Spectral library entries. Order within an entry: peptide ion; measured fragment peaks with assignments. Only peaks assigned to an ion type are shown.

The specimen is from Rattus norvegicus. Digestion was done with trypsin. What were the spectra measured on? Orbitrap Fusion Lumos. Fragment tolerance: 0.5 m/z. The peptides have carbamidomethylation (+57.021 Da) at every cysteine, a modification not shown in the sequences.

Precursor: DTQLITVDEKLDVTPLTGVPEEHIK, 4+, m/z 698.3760
327.20 9 b3-H2O+
345.29 7 b3+
458.33 15 b4+
571.42 14 b5+
610.66 17 y11++
672.51 8 b6+
741.11 100 y20+++
752.50 41 y6+
768.33 21 y14++
778.68 80 y21+++
824.64 6 y15++
859.20 65 y23+++
908.53 6 y8+
Confidence: 0.99

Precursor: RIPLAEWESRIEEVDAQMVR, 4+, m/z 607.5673
274.31 13 y2+
405.41 40 y3+
409.96 12 y7++
498.48 16 b8++
533.34 38 y4+
534.31 9 y4+ isotope
537.57 32 b13+++
570.50 41 b14+++
620.07 16 b10++
632.72 38 b16+++
676.59 25 b11++
680.52 15 b6+
717.00 15 y12++
719.28 75 y6+
741.11 54 b12++
805.70 100 b13++
855.19 27 b14++
874.62 10 y14++
912.77 31 b15++
1012.14 11 b17++
Confidence: 0.99

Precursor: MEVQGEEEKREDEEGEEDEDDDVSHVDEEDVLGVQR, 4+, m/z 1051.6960
671.52 32 y6+
786.56 27 y7+
915.60 23 y8+ or y24+++
1075.22 28 b18++
1159.59 100 y10+
1160.64 41 y10+ isotope
1197.26 29 b20++
1243.77 32 y22++
1254.69 22 b21++
1258.76 47 y11+
1259.75 32 y11+ isotope
1308.39 19 y23++
1312.35 64 b22++
1361.82 20 b23++
Confidence: 0.99